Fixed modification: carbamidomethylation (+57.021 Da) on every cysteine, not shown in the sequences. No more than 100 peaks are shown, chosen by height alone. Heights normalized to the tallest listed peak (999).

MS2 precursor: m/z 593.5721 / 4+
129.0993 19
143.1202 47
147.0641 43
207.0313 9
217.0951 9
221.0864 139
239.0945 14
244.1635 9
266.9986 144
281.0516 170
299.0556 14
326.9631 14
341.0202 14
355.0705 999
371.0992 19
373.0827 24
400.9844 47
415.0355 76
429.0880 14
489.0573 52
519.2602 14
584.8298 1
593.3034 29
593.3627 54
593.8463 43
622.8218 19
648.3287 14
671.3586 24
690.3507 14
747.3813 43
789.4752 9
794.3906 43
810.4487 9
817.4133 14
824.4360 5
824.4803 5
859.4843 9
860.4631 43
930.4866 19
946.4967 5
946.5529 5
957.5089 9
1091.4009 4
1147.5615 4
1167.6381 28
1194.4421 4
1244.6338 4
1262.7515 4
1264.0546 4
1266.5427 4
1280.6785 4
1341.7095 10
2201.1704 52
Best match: AVPNVHAEVLPPPQKPDVGGHGR (uncertain)
Marked peaks:
mz,ion
143.1202,a2
622.8218,y12++
671.3586,y13++
794.3906,y8
1244.6338,y12
1341.7095,y13
2201.1704,y21

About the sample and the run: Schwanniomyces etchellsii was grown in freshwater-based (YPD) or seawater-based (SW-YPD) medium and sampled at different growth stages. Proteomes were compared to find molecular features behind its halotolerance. The sample: organism: Schwanniomyces etchellsii; strain: CECT 11406; material: yeast cells. Digestion of the proteins employed trypsin. MS used: TripleTOF 6600+.